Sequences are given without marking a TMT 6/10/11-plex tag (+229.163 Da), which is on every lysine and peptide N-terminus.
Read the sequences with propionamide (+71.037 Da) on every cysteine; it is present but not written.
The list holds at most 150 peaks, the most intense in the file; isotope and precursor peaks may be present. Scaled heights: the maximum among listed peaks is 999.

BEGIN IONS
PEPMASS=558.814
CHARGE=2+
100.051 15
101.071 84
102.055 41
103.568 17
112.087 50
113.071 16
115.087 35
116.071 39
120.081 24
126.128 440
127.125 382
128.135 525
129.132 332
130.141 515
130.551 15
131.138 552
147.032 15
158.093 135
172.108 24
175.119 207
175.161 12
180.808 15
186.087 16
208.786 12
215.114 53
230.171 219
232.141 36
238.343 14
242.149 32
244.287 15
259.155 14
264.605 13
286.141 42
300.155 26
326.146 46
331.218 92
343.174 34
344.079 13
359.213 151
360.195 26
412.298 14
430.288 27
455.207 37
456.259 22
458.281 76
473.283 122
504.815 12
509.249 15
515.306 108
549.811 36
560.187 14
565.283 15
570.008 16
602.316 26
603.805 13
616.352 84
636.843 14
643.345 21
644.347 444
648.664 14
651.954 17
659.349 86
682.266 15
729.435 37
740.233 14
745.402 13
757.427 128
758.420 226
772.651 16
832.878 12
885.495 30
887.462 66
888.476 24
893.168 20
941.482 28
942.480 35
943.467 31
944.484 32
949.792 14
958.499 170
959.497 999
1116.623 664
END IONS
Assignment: EVGELQGR
Probability: 99%
Mods: only the fixed ones | Matched intensity: 74% | Backbone bonds with an ion: 7 of 7 | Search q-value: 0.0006 | From protein: Myosin-14 (Myh14, Q6URW6) | Location: 895-902 | Protein's organism: Mus musculus | Measured neutral mass: 1115.613 Da | Residues the ladder does not order: none
Identified fragments:
101.071: imm Q
102.055: imm E
112.087: imm R-17
126.128: reporter ion
127.125: reporter ion
128.135: reporter ion
129.132: reporter ion
130.141: reporter ion
131.138: reporter ion
158.093: y1-17
175.119: y1
215.114: y2-17
230.171: whole tag
232.141: y2
286.141: internal VGE
300.155: internal GEL
331.218: a1
343.174: y3-17
359.213: b1
360.195: y3
430.288: a2
456.259: y4-17
458.281: b2
473.283: y4
515.306: b3
549.811: prec-18^2+
602.316: y5
616.352: a4
644.347: b4
659.349: y6
729.435: a5
757.427: b5
758.420: y7
885.495: b6
1116.623: prec

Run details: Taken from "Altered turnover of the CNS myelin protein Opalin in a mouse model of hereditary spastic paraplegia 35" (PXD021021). The sample comes from Mus musculus. Recorded for this sample: material: brain myelin; mixed conditions: wild type and FA2H knockout at 6, 13 and 17 months. The digesting enzyme was trypsin. Run on LTQ Orbitrap Velos. Note that fragments of known charge are reported as if singly charged.